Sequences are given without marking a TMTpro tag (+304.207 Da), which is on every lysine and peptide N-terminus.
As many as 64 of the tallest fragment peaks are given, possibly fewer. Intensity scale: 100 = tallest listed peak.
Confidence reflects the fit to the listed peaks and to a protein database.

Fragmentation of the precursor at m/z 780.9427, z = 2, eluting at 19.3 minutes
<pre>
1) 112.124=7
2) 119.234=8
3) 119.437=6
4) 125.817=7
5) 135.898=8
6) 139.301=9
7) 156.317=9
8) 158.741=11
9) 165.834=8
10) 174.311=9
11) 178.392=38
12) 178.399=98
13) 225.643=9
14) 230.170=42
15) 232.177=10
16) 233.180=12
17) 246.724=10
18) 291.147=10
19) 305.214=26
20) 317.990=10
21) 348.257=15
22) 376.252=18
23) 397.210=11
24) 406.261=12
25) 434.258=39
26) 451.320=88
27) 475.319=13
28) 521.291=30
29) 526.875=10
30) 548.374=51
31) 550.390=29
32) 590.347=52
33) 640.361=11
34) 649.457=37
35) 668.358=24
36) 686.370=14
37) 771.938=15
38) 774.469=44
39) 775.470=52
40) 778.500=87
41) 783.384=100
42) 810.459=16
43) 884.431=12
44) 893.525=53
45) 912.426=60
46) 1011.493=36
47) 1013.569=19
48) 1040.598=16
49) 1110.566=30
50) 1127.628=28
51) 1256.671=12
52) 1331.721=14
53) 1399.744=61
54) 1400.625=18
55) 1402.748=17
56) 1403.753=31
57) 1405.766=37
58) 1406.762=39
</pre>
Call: ESFN(deam)EVVK (confidence 99%)
Precursor mass error: +1.0 ppm
Intensity explained: 46%
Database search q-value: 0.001
Order not fixed by the main ion series: none
Explained peaks:
783.38,b4
451.32,y1
778.50,y4
912.43,b5
893.53,y5
434.26,b1
649.46,y3
1011.49,b6
521.29,b2
1110.57,b7
550.39,y2
1127.63,y7
305.21,cleaved tag
668.36,b3
1040.60,y6
771.94,precursor-H2O^2
406.26,a1
884.43,a5
640.36,a3

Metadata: The sample was taken from Saccharomyces cerevisiae. Conditions of this sample: strain: W303; material: cells; genotype: wild type; medium: YEPD (yeast extract, peptone, glucose); method: TMT isobaric labelling. The proteins had been digested by trypsin. The fragmentation method was HCD.